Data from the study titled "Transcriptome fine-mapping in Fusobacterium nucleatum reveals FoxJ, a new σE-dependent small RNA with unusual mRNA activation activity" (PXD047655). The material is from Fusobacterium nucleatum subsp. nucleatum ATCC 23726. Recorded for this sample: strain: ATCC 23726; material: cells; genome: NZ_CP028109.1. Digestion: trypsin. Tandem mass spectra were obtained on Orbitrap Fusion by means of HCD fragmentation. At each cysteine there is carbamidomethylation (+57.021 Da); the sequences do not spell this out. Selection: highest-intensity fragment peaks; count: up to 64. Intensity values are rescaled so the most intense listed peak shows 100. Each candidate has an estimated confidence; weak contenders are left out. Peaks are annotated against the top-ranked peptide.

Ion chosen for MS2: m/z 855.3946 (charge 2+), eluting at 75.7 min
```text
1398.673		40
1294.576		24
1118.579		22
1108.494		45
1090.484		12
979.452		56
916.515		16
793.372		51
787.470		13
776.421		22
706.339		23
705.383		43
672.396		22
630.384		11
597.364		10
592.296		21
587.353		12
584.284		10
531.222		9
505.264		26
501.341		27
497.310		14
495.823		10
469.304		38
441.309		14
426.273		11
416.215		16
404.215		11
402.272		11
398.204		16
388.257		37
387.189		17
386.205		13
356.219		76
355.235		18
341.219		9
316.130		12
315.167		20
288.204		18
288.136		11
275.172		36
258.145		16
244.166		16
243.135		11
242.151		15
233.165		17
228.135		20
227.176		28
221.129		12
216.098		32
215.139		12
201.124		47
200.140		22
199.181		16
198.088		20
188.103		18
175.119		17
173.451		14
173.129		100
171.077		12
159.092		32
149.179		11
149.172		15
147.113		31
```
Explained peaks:
  147.113 y1
  159.092 imm(W)
  173.129 a2
  188.103 NT-CO internal
  198.088 NT-H2O internal
  200.140 IN-CO internal
  201.124 b2
  216.098 NT internal
  228.135 IN internal
  258.145 y2-H2O
  288.136 TW internal
  315.167 b3
  316.130 WE internal
  386.205 y3-H2O
  387.189 y3-NH3
  398.204 b4-H2O
  404.215 y3
  416.215 b4
  505.264 y4
  531.222 NTWE internal
  584.284 b5-H2O
  592.296 y5
  706.339 y6
  793.372 y7
  979.452 y8
  1090.484 y9-H2O
  1108.494 y9
  1294.576 y10
Proposed sequence: SINTWEWSNSTQEK (99%)
Mods: none; Elemental formula: C74H108N20O27; Calculated monoisotopic mass: 1708.7693 Da; Explained intensity: 50%; Cleavages seen: 11 of 13; Source protein: AlwI restriction endonuclease (HMPREF0397_1779, D5REZ4); Residues the ladder does not order: S1-I2, Q12-E13